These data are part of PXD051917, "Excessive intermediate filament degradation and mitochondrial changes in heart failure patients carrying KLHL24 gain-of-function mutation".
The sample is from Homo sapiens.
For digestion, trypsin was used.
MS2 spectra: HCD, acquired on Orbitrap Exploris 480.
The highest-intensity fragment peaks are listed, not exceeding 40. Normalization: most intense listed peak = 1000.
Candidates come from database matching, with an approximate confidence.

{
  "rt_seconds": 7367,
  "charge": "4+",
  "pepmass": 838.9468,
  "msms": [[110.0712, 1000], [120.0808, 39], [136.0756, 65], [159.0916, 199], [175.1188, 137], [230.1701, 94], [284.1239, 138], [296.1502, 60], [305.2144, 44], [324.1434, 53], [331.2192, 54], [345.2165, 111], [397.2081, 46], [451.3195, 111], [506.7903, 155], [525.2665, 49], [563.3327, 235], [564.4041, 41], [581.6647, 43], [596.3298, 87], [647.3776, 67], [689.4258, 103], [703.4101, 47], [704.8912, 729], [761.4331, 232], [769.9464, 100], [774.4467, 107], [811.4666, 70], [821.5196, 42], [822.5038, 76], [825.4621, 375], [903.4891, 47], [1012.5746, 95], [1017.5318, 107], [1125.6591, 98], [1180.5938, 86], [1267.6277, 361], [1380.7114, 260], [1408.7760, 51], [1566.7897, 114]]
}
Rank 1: (+304.21)-RVEPPELPADLQHWISYNEASSQLLR
Probability: 99%
Chemical formula: C144[13C]7H235N39[15N]2O45 | Explained intensity: 89% | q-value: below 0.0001 | Organism: Homo sapiens
Annotated peaks: 175.1188 (y1); 703.4101 (y6); 774.4467 (y7); 903.4891 (y8); 1017.5318 (y9); 1180.5938 (y10); 1267.6277 (y11); 1380.7114 (y12); 1566.7897 (y13); 689.4258 (b3); 345.2165 (b3++); 1012.5746 (b6); 506.7903 (b6++); 1125.6591 (b7); 563.3327 (b7++); 647.3776 (b9++); 1408.7760 (b10); 704.8912 (b10++); 761.4331 (b11++); 825.4621 (b12++); 596.3298 (b13+++); 284.1239 (internal PAD); 296.1502 (internal HW-CO); 324.1434 (internal HW); 397.2081 (internal LPAD); 525.2665 (internal PADLQ); 110.0712 (Imm-H); 136.0756 (Imm-Y); 159.0916 (Imm-W); 305.2144 (tag ion)